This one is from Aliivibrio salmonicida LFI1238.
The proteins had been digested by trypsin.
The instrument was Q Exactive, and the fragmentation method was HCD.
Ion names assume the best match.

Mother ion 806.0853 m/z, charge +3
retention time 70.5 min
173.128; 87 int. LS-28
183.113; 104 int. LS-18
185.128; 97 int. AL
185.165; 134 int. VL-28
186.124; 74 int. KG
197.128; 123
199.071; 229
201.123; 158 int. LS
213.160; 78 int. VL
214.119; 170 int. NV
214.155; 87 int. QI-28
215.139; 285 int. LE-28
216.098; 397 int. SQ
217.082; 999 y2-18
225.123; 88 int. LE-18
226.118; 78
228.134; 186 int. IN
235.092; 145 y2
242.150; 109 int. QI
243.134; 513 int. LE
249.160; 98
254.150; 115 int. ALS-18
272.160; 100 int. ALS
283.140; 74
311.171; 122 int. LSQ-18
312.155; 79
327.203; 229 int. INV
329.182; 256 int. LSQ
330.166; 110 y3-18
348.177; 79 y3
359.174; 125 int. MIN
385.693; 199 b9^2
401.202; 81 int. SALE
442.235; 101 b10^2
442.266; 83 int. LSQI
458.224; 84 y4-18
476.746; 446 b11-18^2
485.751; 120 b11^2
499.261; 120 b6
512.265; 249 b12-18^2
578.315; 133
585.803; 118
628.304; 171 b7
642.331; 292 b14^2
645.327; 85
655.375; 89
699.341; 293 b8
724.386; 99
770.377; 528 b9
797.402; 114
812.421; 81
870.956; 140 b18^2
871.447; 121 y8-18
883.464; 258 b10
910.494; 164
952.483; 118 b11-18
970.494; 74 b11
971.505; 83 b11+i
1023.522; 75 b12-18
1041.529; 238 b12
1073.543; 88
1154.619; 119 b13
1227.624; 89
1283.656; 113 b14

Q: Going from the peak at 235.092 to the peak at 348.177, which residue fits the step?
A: Spacing 113.085 -> leucine or isoleucine (L/I), residue mass 113.084.

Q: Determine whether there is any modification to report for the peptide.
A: No, none.

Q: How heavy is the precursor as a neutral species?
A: Computed: 2415.234 Da. Method: (m/z − 1.00728) × 3.

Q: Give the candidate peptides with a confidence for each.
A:
1. AGNKGAEAALSALEMINVLSQIES [0.99]

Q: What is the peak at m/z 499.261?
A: Peak m/z 499.261 -> b6: the first 6 residues (AGNKGA), charge 1+.

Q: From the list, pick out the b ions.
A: b6, b7, b8, b9, b10, b11, b12, b13, b14 and b18.

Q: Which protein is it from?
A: 6,7-dimethyl-8-ribityllumazine synthase (ribH, B6EI99), residues 133 to 156.

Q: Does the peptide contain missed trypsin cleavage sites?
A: After K4; 1 in total.